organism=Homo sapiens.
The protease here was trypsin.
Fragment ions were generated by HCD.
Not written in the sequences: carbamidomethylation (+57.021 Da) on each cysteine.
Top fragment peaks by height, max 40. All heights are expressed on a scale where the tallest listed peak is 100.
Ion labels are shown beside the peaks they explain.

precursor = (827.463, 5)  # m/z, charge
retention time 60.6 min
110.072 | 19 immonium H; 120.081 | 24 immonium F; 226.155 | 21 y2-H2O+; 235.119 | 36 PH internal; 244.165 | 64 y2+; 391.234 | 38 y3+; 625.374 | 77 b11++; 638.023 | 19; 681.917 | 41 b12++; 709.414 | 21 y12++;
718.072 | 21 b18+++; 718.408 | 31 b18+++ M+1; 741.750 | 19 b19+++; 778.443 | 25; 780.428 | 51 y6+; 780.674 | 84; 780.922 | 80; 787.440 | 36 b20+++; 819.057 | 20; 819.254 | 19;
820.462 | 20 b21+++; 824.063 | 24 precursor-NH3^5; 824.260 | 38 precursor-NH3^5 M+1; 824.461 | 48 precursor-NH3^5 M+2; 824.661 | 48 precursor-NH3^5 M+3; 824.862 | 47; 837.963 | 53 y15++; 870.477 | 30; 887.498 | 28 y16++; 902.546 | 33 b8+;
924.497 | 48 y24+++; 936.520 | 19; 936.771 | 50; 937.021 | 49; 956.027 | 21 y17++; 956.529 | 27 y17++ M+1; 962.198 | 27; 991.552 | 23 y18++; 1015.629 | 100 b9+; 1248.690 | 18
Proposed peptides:
1. ALTLRYALLPHLYTLFHQAHVAGETVARPLFLEFPK 90%
Calculated mass: 4132.2778 Da | Cleavages seen: 12 of 35 | Protein match: Lysosomal alpha-glucosidase (GAA, P10253) | Taxon: Homo sapiens | Observed mass: 4132.279 Da